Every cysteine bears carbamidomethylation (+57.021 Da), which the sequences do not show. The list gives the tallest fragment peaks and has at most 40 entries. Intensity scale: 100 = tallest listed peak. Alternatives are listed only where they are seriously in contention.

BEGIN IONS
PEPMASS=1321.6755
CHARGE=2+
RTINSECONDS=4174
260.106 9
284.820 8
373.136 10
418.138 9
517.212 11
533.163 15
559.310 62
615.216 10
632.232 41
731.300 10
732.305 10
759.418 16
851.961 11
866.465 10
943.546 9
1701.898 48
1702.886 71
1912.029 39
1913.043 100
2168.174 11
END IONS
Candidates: {"VCQEDVPLPYAANLEALSLPSVEK": "90%"}
PTMs: only the fixed ones; Chemical formula: C117H188N28O39S; Theoretical neutral mass: 2641.3309 Da; Mass error: +2.1 ppm; Share of listed intensity explained: 57%; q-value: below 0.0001; Protein match: Pyruvate dehydrogenase E1 component subunit beta (CCNA_01800, A0A0H3C950); Organism: Caulobacter vibrioides; Measured neutral mass: 2641.336 Da
Annotation:
260.106,b2+
373.136,int(QED)
418.138,int(CQE)
517.212,b4+
533.163,int(CQED)
559.310,y5+
615.216,b5-NH3+
632.232,b5+
731.300,b6+
759.418,y7+
943.546,y9+
1701.898,y16+
1912.029,y18+

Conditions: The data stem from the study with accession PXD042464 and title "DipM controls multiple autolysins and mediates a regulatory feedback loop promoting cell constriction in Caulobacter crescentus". The analysed material came from Caulobacter vibrioides. Experimental condition: strain: NA1000 derivative; material: cells; extract: anti-FLAG co-immunoprecipitation after formaldehyde crosslinking. The protease here was trypsin. Instrument = Q Exactive Plus; fragmentation = HCD.